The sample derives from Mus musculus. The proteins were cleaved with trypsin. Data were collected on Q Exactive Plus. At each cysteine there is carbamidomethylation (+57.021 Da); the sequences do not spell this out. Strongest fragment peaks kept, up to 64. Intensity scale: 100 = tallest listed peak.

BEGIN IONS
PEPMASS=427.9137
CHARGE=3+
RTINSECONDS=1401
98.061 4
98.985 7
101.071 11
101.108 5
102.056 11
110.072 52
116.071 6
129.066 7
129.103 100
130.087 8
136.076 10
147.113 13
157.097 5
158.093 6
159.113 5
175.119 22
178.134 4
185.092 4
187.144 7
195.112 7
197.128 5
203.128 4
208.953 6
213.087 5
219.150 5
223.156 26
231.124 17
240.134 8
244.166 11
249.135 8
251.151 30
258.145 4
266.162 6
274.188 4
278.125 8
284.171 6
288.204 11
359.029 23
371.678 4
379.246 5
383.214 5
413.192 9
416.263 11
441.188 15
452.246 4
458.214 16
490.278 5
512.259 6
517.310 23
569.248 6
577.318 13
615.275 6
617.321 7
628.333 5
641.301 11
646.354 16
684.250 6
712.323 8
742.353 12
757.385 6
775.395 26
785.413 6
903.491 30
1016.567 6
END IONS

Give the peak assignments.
{"110.072": "H immonium", "903.491": "y7", "775.395": "y6", "517.310": "y4", "175.119": "y1", "646.354": "y5", "577.318": "y9²⁺", "288.204": "y2", "102.056": "E immonium", "101.071": "Q immonium", "416.263": "y3", "249.135": "b2-NH3", "1016.567": "y8", "266.162": "b2", "158.093": "y1-NH3", "757.385": "y6-H2O", "383.214": "b6²⁺", "101.108": "a1", "379.246": "b3", "452.246": "y7²⁺"}

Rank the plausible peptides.
KHLKEETQLR
Estimated probability: 99%

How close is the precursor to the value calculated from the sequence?
Error -0.6 ppm vs. calculated m/z 427.9140.

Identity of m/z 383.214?
The ion observed at m/z 383.214 is b6²⁺. It represents the first 6 residues (KHLKEE), charge 2+.

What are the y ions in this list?
y1, y2, y3, y4, y5, y6, y7, y8 and y9.